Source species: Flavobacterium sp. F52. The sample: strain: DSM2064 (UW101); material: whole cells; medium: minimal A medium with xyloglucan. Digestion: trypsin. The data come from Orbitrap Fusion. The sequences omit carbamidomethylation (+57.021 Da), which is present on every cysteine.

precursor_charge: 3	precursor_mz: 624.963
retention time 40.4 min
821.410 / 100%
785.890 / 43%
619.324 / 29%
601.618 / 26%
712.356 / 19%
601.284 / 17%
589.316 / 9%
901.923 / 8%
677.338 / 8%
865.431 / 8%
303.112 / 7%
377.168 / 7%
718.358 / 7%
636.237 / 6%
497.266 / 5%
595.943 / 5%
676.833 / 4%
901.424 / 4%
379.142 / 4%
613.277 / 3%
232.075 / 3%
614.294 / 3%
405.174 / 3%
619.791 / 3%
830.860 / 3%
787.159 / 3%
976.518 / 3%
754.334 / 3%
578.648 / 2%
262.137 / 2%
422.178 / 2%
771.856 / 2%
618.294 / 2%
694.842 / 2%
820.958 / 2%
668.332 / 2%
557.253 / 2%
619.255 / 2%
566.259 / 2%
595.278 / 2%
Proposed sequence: ACAFADPFKFEVLDDK
Assignment confidence: secure
Other contenders: nothing close
Modified residues: only the fixed ones
Formula: C86H125N19O26S
Intensity explained: 83%
Backbone bonds with an ion: 12 of 15
Neutral mass: 1871.867 Da
Stretches of unproven order: P7-F8, V12-L13, D15-K16
Peak assignments: {"y2": 262.137, "y3": 377.168, "y5": 589.316, "y6": 718.358, "y7": 865.431, "y8++": 497.266, "y10++": 619.324, "y11++": 676.833, "y12++": 712.356, "y13++": 785.890, "y14++": 821.410, "y15++": 901.424, "y15+++": 601.284, "b2": 232.075, "b3": 303.112, "b6": 636.237, "y11-NH3++": 668.332, "int. CAF": 379.142, "int. AFAD": 405.174, "y15+++ 13C": 601.618}